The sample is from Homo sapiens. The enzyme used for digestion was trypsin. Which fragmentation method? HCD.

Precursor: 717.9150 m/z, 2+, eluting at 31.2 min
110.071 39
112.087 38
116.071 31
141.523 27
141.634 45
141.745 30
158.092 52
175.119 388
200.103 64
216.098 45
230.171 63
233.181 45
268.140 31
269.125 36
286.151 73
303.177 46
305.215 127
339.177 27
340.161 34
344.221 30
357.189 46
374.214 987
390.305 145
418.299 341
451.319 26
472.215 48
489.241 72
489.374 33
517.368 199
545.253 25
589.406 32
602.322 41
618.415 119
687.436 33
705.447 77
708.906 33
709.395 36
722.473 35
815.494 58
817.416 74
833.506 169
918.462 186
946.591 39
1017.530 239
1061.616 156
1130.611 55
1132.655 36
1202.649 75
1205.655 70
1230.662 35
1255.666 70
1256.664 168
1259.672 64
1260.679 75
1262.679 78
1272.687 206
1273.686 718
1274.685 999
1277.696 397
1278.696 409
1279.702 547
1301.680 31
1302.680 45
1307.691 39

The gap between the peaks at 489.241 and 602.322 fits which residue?
They sit 113.081 apart, and that matches leucine or isoleucine (L/I) (residue mass 113.084).

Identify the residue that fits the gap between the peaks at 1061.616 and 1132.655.
Peak-to-peak difference 71.039; matches alanine (A), residue mass 71.037.

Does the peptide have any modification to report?
Yes, the following: a TMTpro tag on the N-terminus.

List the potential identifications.
[TMTpro]-LVTSQIDAQR
Probability: 0.99

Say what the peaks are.
* 175.119 = y1
* 303.177 = y2
* 374.214 = y3
* 489.241 = y4
* 602.322 = y5
* 817.416 = y7
* 918.462 = y8
* 1017.530 = y9
* 418.299 = b1
* 517.368 = b2
* 618.415 = b3
* 705.447 = b4
* 833.506 = b5
* 946.591 = b6
* 1061.616 = b7
* 1132.655 = b8
* 158.092 = y1-17
* 286.151 = y2-17
* 357.189 = y3-17
* 472.215 = y4-17
* 687.436 = b4-18
* 815.494 = b5-18
* 390.305 = a1
* 489.374 = a2
* 708.906 = precursor-18^2
* 709.395 = precursor-17^2
* 200.103 = AQ internal
* 216.098 = SQ internal
* 112.087 = immonium R-17
* 305.215 = intact tag

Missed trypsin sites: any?
Count: 0.

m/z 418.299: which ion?
That's b1 at m/z 418.299, in other words the first residue (L), charge 1+.

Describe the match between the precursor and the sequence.
Calculation gives m/z 717.9154, hence an error of -0.6 ppm.